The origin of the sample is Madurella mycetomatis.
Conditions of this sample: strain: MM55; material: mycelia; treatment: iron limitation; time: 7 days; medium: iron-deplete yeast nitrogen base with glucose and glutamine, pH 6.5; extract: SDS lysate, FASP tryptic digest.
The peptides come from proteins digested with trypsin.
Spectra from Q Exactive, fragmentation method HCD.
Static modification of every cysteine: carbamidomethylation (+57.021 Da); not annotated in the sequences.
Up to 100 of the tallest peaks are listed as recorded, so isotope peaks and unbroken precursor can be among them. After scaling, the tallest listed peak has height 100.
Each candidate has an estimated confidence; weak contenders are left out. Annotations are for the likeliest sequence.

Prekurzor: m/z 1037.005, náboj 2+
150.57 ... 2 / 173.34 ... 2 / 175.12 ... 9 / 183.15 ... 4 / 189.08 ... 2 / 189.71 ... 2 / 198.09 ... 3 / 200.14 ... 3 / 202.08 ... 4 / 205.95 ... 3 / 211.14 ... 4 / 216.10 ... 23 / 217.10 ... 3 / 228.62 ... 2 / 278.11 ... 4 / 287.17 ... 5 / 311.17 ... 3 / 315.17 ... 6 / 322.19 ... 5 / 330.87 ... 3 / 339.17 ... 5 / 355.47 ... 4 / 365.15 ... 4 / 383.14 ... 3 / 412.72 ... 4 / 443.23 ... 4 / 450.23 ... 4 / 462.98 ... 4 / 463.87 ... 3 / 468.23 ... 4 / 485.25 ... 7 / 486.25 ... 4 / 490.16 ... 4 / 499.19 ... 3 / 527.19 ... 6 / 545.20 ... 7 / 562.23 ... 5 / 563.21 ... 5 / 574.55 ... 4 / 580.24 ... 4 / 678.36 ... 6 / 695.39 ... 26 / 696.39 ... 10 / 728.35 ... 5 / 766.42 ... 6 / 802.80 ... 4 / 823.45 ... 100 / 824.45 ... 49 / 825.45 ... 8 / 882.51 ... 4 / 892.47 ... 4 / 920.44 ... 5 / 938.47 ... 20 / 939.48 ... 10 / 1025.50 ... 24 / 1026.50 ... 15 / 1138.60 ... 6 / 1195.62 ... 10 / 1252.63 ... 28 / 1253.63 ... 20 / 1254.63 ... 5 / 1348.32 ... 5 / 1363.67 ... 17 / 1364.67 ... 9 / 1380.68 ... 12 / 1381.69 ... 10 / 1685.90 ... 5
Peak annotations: 175.12 is y1 +R, 322.19 is y2 +F, 485.25 is y3 +Y, 695.39 is y5 +PI, 766.42 is y6 +A, 823.45 is y7 +G, 938.47 is y8 +N(deam), 1025.50 is y9 +S, 1138.60 is y10 +I, 1195.62 is y11 +G, 1252.63 is y12 +G, 1380.68 is y13 +Q, 216.10 is b2 +TN, 580.24 is b6, 468.23 is y3-NH3, 678.36 is y5-NH3, 1363.67 is y13-NH3, 920.44 is y18-H2O^2+, 198.09 is b2-H2O, 562.23 is b6-H2O, 563.21 is b6-NH3, 183.15 is int(PI-CO), 202.08 is int(SGG), 211.14 is int(PI), 278.11 is int(NY), 315.17 is int(SGGI), 365.15 is int(NYS), 217.10 is b2 M+1, 486.25 is y3 M+1, 696.39 is y5 M+1, 824.45 is y7 M+1, 825.45 is y7 M+2, 939.48 is y8 M+1, 1026.50 is y9 M+1, 1253.63 is y12 M+1, 1254.63 is y12 M+2, 1364.67 is y13-NH3 M+1, 1381.69 is y13 M+1
Peptide call: TNYSGGIQGGISN(deam)GAPIYFR (prob. 0.99)
Molecular formula: C92H137N25O30; Bonds covered: 14 of 19; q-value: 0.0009; Neutral mass: 2071.995 Da; Residues the ladder does not order: T1-N2, Y3-G6, P16-I17